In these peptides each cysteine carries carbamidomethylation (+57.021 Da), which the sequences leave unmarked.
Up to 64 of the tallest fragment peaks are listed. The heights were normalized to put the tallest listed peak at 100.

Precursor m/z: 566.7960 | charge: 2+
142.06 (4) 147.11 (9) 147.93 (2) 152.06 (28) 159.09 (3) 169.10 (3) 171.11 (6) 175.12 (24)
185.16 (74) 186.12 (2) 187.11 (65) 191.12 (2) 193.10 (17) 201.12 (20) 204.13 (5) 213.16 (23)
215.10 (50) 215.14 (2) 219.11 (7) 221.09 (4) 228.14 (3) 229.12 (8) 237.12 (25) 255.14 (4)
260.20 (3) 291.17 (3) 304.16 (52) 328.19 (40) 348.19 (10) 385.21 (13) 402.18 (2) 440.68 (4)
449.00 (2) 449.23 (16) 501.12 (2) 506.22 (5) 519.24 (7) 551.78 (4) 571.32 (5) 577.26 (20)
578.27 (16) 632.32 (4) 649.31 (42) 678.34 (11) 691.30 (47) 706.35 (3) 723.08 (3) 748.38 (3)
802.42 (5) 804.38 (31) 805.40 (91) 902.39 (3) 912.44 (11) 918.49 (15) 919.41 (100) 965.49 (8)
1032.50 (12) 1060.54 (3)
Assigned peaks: 147.11 [y1]; 186.12 [y2-H2O]; 187.11 [a2]; 204.13 [y2]; 215.10 [b2]; 228.14 [internal GVA]; 291.17 [y3]; 328.19 [b3]; 348.19 [y4]; 385.21 [b4]; 449.23 [y5]; 578.27 [y6]; 649.31 [y7]; 748.38 [y8]; 805.40 [y9]; 918.49 [y10]
Proposed peptides:
1. DVIGVAETGSGK	0.99
Modifications: none
Error: +0.2 ppm
Matched intensity: 39%
Backbone bonds with an ion: 10 of 11
From protein: Probable ATP-dependent RNA helicase DDX23 (ddx-23, Q95QN2)
Residues: 340-351
Stretches of unproven order: D1-V2

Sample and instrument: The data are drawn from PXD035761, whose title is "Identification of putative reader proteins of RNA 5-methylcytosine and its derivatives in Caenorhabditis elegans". Species sampled: Caenorhabditis elegans. Proteolysis: trypsin. Spectrometer: Q Exactive. These are deconvoluted peaks, so an ion of higher charge, the precursor included, can appear at its 1+ m/z.